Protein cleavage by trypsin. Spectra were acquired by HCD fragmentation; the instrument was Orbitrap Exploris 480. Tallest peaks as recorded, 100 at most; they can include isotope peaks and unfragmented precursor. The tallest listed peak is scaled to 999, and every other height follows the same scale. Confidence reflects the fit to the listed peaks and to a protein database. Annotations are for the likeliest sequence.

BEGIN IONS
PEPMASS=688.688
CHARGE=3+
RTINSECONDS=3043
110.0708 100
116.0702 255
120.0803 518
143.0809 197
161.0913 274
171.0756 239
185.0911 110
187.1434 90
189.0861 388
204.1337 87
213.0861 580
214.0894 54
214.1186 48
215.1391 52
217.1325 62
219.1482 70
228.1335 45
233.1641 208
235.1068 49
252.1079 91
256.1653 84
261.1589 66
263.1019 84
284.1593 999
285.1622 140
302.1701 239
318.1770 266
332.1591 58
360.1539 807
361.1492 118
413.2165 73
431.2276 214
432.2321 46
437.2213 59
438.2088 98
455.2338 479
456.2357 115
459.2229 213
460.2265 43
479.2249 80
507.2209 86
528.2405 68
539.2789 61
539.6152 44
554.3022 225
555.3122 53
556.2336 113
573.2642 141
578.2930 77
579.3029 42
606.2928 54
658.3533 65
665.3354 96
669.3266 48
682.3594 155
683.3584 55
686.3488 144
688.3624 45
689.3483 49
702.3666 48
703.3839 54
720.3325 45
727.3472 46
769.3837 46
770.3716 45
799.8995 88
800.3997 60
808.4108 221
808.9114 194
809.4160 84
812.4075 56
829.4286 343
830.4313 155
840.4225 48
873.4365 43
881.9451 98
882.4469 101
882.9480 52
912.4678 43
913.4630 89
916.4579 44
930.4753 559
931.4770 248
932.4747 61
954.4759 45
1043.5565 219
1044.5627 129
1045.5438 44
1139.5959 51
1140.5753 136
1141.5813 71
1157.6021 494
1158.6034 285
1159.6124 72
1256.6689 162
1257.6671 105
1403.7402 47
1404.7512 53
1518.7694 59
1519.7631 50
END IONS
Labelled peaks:
- y(2), 204.1337
- y(3), 318.1770
- y(4), 455.2338
- y(5), 554.3022
- y(6), 682.3594
- y(7), 829.4286
- y(8), 930.4753
- y(9), 1043.5565
- y(10), 1157.6021
- y(11), 1256.6689
- y(12), 1403.7402
- y(12)^2, 702.3666
- y(13), 1518.7694
- y(14)^2, 808.4108
- y(15)^2, 881.9451
- b(2), 189.0861
- b(3), 302.1701
- y(4)-H2O, 437.2213
- y(4)-NH3, 438.2088
- y(6)-NH3, 665.3354
- y(7)-NH3, 812.4075
- y(8)-H2O, 912.4678
- y(10)-H2O, 1139.5959
- y(10)-NH3, 1140.5753
- y(14)-NH3^2, 799.8995
- y(15)-NH3^2, 873.4365
- b(2)-H2O, 171.0756
- b(3)-H2O, 284.1593
- b(4)-H2O, 431.2276
- a(2), 161.0913
- int. PD-CO, 185.0911
- int. TI-CO, 187.1434
- int. PD, 213.0861
- int. VN, 214.1186
- int. TI, 215.1391
- int. NL, 228.1335
- int. IF-CO, 233.1641
- int. DF-CO, 235.1068
- int. HN, 252.1079
- int. IF, 261.1589
- int. DF, 263.1019
- int. FPD, 360.1539
- int. PDFV, 459.2229
- int. FPDF, 507.2209
- int. PDFVN, 573.2642
- int. PDFVNL, 686.3488
- immonium H, 110.0708
- immonium F, 120.0803
- int. PD iso1, 214.0894
- b(3)-H2O iso1, 285.1622
- b(4)-H2O iso1, 432.2321
- y(4) iso1, 456.2357
- int. PDFV iso1, 460.2265
- y(6) iso1, 683.3584
- y(14)-NH3^2 iso1, 800.3997
- y(14)^2 iso1, 808.9114
- y(14)^2 iso2, 809.4160
- y(7) iso1, 830.4313
- y(15)^2 iso1, 882.4469
- y(15)^2 iso2, 882.9480
- y(8) iso1, 931.4770
- y(8) iso2, 932.4747
- y(9) iso1, 1044.5627
- y(10)-NH3 iso1, 1141.5813
- y(10) iso1, 1158.6034
- y(10) iso2, 1159.6124
- y(11) iso1, 1257.6671
- y(12) iso1, 1404.7512
- y(13) iso1, 1519.7631
Rank 1: STIFPDFVNLTFQVHNGK
Confidence in the match: 0.99
Molecular formula: C96H142N24O27; Share of listed intensity explained: 84%; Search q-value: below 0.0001; Neutral mass: 2063.042 Da; Stretches of unproven order: S1-T2, G17-K18